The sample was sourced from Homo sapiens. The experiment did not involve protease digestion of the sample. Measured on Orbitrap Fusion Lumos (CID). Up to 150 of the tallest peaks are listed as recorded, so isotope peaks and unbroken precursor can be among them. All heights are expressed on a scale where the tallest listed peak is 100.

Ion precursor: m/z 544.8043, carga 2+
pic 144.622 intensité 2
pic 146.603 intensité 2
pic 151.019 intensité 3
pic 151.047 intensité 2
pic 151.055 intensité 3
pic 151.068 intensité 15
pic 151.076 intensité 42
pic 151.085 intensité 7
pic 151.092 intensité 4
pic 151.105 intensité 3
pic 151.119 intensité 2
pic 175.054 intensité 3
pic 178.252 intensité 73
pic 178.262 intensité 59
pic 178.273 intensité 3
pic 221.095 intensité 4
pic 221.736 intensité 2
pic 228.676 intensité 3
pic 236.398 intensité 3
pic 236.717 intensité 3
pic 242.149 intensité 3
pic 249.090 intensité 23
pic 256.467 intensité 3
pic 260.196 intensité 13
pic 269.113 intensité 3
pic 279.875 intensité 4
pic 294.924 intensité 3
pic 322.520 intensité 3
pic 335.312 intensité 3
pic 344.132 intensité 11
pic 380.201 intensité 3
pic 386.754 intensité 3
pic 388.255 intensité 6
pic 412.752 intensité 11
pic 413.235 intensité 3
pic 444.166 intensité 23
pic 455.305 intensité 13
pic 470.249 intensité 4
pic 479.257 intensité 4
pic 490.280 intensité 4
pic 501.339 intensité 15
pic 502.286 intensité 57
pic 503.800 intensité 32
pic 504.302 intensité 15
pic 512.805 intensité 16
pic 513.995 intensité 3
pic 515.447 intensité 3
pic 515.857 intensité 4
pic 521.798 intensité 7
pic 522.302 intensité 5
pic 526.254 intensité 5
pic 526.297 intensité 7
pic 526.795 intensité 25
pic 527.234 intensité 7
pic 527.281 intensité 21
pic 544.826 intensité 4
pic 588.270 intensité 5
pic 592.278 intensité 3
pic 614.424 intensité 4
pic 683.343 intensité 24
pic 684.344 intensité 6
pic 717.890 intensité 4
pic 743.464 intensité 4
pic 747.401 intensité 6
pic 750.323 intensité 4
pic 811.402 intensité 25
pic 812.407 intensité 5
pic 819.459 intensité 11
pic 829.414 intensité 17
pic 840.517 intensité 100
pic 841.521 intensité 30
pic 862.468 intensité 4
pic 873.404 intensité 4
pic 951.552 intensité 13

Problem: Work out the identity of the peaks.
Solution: y2 +KL at 260.196 | y3 +Q at 388.255 | y4 +I at 501.339 | y5 +I at 614.424 | y6 +E at 743.464 | y7 +P at 840.517 | b2 +M[Oxidation]T at 249.090 | b5 +PEI at 588.270 | b7 +IQ at 829.414 | b8 2+ +K at 479.257 | b6-H2O at 683.343 | b7-H2O at 811.402 | b8-H2O 2+ at 470.249 | a2 at 221.095 | p-CH4SO 2+ at 512.805 | b6-H2O isotope at 684.344 | b7-H2O isotope at 812.407 | y7 isotope at 841.521

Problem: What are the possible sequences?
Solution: M[Oxidation]TPEIIQKL [99%]

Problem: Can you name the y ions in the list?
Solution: y2, y3, y4, y5, y6 and y7.

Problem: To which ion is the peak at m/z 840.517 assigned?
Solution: The ion y7 gives the peak at m/z 840.517; it corresponds to the last 7 residues (PEIIQKL), charge 1+.